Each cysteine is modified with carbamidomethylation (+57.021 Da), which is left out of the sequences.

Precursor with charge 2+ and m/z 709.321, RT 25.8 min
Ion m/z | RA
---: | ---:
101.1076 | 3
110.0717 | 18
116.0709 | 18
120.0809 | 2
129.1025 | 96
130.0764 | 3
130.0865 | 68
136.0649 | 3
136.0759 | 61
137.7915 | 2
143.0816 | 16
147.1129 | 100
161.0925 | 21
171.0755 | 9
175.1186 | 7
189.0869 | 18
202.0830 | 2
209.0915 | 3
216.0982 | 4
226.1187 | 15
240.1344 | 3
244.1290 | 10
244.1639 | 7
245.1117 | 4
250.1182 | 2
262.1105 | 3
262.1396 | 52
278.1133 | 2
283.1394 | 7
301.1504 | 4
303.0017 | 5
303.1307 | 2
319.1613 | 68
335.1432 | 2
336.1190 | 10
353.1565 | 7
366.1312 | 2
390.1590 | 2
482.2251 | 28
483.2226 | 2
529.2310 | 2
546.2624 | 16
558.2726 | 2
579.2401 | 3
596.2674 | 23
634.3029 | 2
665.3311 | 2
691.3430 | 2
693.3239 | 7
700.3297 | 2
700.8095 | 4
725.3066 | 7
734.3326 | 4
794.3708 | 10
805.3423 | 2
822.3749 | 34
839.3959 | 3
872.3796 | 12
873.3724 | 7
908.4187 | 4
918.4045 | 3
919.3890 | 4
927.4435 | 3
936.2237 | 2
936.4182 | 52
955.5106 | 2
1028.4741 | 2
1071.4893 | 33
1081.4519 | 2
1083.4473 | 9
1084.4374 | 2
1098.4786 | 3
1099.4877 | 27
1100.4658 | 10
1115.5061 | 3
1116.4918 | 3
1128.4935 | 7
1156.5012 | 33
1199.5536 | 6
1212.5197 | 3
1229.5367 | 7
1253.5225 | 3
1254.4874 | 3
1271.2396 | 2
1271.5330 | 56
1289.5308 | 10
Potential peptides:
1) STNSRFENYGDK: 99%
Modified residues: none; Chemical formula: C59H88N18O23; Calculated mass: 1416.6270 Da; Bonds covered: 10 of 11; Protein: Heterogeneous nuclear ribonucleoprotein U-like protein 1 (HNRNPUL1, Q9BUJ2); Taxon: Homo sapiens; Order taken from the database: S1-T2
Marked peaks:
mz,ion
147.1129,y1
129.1025,y1-18
319.1613,y3
130.0865,y1-17
136.0759,imm. Y
1271.5330,b11
936.4182,b8
262.1396,y2
822.3749,b7
1071.4893,a9
1156.5012,b10
482.2251,y4
1099.4877,b9
596.2674,y5
161.0925,a2
189.0869,b2
546.2624,b5
872.3796,y7
244.1290,y2-18
336.1190,int(YGD)
171.0755,b2-18
725.3066,y6
693.3239,b6
700.8095,precursor-17^2+
908.4187,a8
301.1504,y3-18
919.3890,b8-17
216.0982,int(TN)
245.1117,y2-17
101.1076,imm. K
1115.5061,y9
918.4045,b8-18
1098.4786,y9-17
1212.5197,y10-17
579.2401,y5-17
1253.5225,b11-18
278.1133,int(NY)
120.0809,imm. F
303.1307,b3
805.3423,b7-17
390.1590,b4
1028.4741,y8
529.2310,b5-17
202.0830,int(NS)
250.1182,int(NY-28)

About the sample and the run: Taxonomy: Homo sapiens. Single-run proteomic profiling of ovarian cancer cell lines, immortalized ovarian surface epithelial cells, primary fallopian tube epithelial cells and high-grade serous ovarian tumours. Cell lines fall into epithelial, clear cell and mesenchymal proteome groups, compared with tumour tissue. Digestion of the proteins employed trypsin. Fragmentation: HCD.